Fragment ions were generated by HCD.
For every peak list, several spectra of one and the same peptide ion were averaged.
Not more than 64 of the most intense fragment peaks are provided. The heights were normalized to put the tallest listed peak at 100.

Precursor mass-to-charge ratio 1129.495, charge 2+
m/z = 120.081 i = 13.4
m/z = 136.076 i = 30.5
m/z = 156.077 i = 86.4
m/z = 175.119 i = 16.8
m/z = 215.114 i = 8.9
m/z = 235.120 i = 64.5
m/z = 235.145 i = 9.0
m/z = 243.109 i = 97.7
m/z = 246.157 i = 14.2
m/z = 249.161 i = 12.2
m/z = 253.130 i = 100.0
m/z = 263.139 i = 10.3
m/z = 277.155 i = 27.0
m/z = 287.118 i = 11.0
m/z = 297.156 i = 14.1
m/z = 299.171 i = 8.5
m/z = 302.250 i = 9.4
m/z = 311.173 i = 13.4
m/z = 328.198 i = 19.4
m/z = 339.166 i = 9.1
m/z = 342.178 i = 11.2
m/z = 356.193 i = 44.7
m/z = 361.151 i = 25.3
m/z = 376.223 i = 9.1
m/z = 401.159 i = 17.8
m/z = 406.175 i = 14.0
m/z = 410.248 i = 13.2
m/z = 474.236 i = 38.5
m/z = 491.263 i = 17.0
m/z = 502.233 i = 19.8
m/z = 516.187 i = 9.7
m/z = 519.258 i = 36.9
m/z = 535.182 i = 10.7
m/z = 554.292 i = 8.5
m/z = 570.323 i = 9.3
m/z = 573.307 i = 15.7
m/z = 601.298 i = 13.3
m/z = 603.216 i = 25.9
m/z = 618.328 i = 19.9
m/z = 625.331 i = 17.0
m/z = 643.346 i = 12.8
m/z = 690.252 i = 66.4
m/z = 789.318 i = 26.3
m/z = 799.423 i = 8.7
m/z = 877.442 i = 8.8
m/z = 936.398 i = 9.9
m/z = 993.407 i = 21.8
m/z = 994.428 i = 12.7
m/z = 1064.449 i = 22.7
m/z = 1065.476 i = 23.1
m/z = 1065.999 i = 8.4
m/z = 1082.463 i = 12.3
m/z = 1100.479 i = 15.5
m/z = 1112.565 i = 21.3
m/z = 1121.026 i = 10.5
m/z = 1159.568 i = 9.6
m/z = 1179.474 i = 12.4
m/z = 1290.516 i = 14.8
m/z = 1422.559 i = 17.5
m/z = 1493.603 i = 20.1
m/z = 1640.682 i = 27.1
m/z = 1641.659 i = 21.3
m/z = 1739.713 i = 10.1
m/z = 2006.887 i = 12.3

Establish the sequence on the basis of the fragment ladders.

The precursor sits at m/z 1129.495 with charge 2+, so the neutral mass is 2256.975 Da.

Reading the y ions from the C-terminus, with water plus a proton (19.018) as the start:
y1 156.077: +137.059 = H
y2 287.118: +131.041 = M
y3 401.159: +114.041 = N
y4 516.187: +115.028 = D
y5 603.216: +87.029 = S
y6 690.252: +87.036 = S
y7 789.318: +99.066 = V
y8 936.398: +147.080 = F
y9 993.407: +57.009 = G
y10 1064.449: +71.042 = A
y11 1179.474: +115.025 = D
y13 1422.559: +243.085 = a gap that may be D + Q, or E + N, or G + W (this step gives no order)
y14 1493.603: +71.044 = A
y15 1640.682: +147.079 = F
Between the last y ion and the whole peptide (MH+): 617.30 = an unresolved gap

b ladder as read from the N-terminus, with a proton (1.007) as the base:
b ion 243.109: +242.102 = a gap that may be N + Q (this step gives no order)
b ion 356.193: +113.084 = L/I
b ion 519.258: +163.065 = Y
b ion 618.328: +99.070 = V

What the steps support is (242.102 Da)LYVFA(243.085 Da)DAGFVSSDNMH; they leave the rest open. Each L may be isoleucine.

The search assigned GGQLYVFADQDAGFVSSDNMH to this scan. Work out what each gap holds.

242.102: GGQ, 242.102 by calculation
243.085: DQ, 243.086 by calculation
Whole peptide: calculated 2256.975 Da, measured 2256.975.

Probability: 99%
Fragment assignments:
120.081 imm F
136.076 imm Y
156.077 y1
215.114 a3
235.145 int(YV-CO)
243.109 b3
249.161 int(LY-CO)
263.139 int(YV)
277.155 int(LY)
287.118 y2
299.171 int(GQL)
328.198 a4
339.166 b4-NH3
356.193 b4
376.223 int(LYV)
401.159 y3
491.263 a5
502.233 b5-NH3
516.187 y4
519.258 b5
601.298 b6-NH3
603.216 y5
618.328 b6
690.252 y6
789.318 y7
936.398 y8
993.407 y9
1064.449 y10
1179.474 y11
1290.516 y12-NH3
1422.559 y13
1493.603 y14
1640.682 y15
1641.659 y15 13C
1739.713 y16